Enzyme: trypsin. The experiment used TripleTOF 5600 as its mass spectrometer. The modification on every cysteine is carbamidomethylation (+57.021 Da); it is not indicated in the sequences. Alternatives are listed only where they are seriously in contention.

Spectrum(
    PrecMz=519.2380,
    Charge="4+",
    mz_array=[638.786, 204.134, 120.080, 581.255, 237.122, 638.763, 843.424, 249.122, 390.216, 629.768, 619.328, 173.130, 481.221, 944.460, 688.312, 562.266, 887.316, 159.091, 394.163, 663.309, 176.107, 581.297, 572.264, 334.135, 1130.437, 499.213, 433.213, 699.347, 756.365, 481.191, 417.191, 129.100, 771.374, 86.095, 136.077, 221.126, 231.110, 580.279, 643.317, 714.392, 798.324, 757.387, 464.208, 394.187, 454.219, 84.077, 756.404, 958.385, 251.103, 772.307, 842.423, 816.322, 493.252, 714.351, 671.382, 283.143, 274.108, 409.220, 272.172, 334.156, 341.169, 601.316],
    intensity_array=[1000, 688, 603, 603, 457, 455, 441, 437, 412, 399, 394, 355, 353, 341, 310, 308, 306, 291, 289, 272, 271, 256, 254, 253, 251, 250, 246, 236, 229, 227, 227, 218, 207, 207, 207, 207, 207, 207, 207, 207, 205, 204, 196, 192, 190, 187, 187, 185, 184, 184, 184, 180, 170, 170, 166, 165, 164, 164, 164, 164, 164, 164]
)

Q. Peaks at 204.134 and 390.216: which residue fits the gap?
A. The observed gap, 186.082, agrees with the residue mass of tryptophan (W), 186.079.

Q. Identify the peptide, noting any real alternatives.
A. FTYSVTVDGCTSHTGAWGK
Confidence in the match: 0.99
Alternatives: none

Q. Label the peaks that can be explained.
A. 120.080 imm F, 136.077 imm Y, 159.091 imm W, 204.134 y2, 221.126 a2, 231.110 b2-H2O, 249.122 b2, 251.103 internal YS, 390.216 y3, 499.213 b4, 572.264 y11-H2O 2+, 580.279 b5-H2O, 581.255 y11 2+, 601.316 y6-H2O, 619.328 y6, 629.768 y12-H2O 2+, 638.763 y12 2+, 688.312 y13 2+, 699.347 b6, 756.365 y7, 843.424 y8, 944.460 y9

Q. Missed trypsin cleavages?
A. None present.

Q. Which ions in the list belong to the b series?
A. b2, b4 and b6.

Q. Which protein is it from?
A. Collagen alpha-1(I) chain (COL1A1, P02452), residues 1406 to 1424.